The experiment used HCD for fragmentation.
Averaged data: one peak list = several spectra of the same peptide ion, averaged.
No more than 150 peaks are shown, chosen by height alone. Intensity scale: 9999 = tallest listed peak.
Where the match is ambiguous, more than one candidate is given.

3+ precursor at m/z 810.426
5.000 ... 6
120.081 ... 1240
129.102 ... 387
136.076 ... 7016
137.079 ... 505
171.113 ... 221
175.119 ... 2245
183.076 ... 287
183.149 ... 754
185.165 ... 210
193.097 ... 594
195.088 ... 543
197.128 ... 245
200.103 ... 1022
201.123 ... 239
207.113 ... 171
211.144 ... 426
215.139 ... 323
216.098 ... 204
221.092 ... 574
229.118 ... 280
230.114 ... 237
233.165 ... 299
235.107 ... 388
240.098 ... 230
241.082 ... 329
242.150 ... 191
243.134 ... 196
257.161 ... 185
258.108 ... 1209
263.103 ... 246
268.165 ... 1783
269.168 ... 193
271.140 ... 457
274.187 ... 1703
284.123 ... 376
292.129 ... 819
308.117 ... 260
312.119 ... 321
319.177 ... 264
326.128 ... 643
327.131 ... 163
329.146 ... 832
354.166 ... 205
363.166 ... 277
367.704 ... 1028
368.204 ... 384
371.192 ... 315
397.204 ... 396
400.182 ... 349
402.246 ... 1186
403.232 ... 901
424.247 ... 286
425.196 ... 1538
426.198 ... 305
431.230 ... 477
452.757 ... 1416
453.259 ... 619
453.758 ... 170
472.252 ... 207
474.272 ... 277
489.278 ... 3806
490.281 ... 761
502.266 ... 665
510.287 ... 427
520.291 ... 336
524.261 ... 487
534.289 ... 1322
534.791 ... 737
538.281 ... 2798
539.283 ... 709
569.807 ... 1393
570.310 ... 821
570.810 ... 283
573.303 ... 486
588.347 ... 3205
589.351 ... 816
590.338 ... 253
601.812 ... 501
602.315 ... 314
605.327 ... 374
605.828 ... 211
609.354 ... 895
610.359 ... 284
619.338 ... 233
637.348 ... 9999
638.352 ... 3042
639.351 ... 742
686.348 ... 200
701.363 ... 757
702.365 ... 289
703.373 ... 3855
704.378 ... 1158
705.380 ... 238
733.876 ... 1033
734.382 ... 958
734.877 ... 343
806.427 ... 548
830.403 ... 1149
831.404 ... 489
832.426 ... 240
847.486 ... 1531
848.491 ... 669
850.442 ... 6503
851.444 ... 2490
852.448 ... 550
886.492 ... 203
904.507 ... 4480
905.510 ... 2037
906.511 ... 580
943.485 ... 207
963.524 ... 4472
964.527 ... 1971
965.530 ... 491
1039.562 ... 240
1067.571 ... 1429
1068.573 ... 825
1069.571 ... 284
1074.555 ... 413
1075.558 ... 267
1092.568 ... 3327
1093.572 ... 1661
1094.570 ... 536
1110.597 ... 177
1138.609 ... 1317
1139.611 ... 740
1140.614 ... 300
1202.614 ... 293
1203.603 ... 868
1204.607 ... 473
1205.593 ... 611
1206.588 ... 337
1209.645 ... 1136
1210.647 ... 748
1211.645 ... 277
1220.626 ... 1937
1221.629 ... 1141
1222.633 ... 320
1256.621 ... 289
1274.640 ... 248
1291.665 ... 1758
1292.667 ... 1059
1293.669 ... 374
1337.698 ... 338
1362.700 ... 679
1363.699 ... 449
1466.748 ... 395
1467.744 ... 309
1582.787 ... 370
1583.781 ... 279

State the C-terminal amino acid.
R, arginine.

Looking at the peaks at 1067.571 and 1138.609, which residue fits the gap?
Delta = 71.038; match: alanine (A) (residue mass 71.037).

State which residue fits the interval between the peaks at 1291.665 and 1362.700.
The distance between the peaks is 71.035, which fits the residue mass of alanine (A), 71.037.

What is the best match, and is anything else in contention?
HGMVIVPIGYAAQELFDVSQVR
Reliability: almost certain
Other possibilities: nothing close

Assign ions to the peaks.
[(120.081, "immonium F"), (136.076, "immonium Y"), (137.079, "immonium Y 13C"), (171.113, "internal IG"), (175.119, "y1"), (183.149, "internal PI-CO"), (193.097, "internal GY-CO"), (195.088, "b2"), (197.128, "internal VP"), (200.103, "internal AQ"), (207.113, "internal YA-CO"), (211.144, "internal PI"), (215.139, "internal EL-CO"), (216.098, "internal SQ"), (221.092, "internal GY"), (230.114, "internal QE-CO"), (235.107, "internal YA"), (240.098, "internal QE-H2O"), (243.134, "internal EL"), (257.161, "y2-NH3"), (258.108, "internal QE"), (263.103, "internal FD"), (268.165, "internal PIG"), (269.168, "internal PIG 13C"), (271.140, "internal AAQ"), (274.187, "y2"), (292.129, "internal GYA"), (308.117, "b3-H2O"), (319.177, "b6^2"), (326.128, "b3"), (327.131, "b3 13C"), (329.146, "internal AQE"), (363.166, "internal GYAA"), (367.704, "b7^2"), (368.204, "b7^2 13C"), (371.192, "internal QEL"), (397.204, "a4"), (400.182, "internal AAQE"), (402.246, "y3"), (424.247, "b8^2"), (425.196, "b4"), (426.198, "b4 13C"), (431.230, "internal PIGY"), (452.757, "b9^2"), (453.259, "b9^2 13C"), (453.758, "b9^2 13C2"), (472.252, "y4-NH3"), (489.278, "y4"), (490.281, "y4 13C"), (502.266, "internal PIGYA"), (510.287, "a5"), (534.289, "b10^2"), (534.791, "b10^2 13C"), (538.281, "b5"), (539.283, "b5 13C"), (569.807, "b11^2"), (570.310, "b11^2 13C"), (570.810, "b11^2 13C2"), (573.303, "internal PIGYAA"), (588.347, "y5"), (589.351, "y5 13C"), (601.812, "y10-H2O^2"), (602.315, "y10-H2O^2 13C"), (605.327, "b12^2"), (605.828, "b12^2 13C"), (609.354, "a6"), (610.359, "a6 13C"), (619.338, "b6-H2O"), (637.348, "b6"), (638.352, "b6 13C"), (639.351, "b6 13C2"), (686.348, "y6-NH3"), (703.373, "y6"), (704.378, "y6 13C"), (705.380, "y6 13C2"), (733.876, "b14^2"), (734.382, "b14^2 13C"), (734.877, "b14^2 13C2"), (832.426, "y7-H2O"), (847.486, "b8"), (848.491, "b8 13C"), (850.442, "y7"), (851.444, "y7 13C"), (852.448, "y7 13C2"), (886.492, "b9-H2O"), (904.507, "b9"), (905.510, "b9 13C"), (906.511, "b9 13C2"), (963.524, "y8"), (964.527, "y8 13C"), (965.530, "y8 13C2"), (1039.562, "a10"), (1067.571, "b10"), (1068.573, "b10 13C"), (1069.571, "b10 13C2"), (1074.555, "y9-H2O"), (1075.558, "y9-H2O 13C"), (1092.568, "y9"), (1093.572, "y9 13C"), (1094.570, "y9 13C2"), (1138.609, "b11"), (1139.611, "b11 13C"), (1140.614, "b11 13C2"), (1202.614, "y10-H2O"), (1203.603, "y10-NH3"), (1204.607, "y10-NH3 13C"), (1205.593, "y10-NH3 13C2"), (1206.588, "y10-NH3 13C3"), (1209.645, "b12"), (1210.647, "b12 13C"), (1211.645, "b12 13C2"), (1220.626, "y10"), (1221.629, "y10 13C"), (1222.633, "y10 13C2"), (1274.640, "y11-NH3"), (1291.665, "y11"), (1292.667, "y11 13C"), (1293.669, "y11 13C2"), (1337.698, "b13"), (1362.700, "y12"), (1363.699, "y12 13C"), (1466.748, "b14"), (1467.744, "b14 13C"), (1582.787, "y14"), (1583.781, "y14 13C")]

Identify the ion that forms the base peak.
The ion b6 accounts for m/z 637.348: the first 6 residues (HGMVIV), charge 1+.

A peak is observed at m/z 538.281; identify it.
At m/z 538.281 the ion is b5, which denotes the first 5 residues (HGMVI), charge 1+.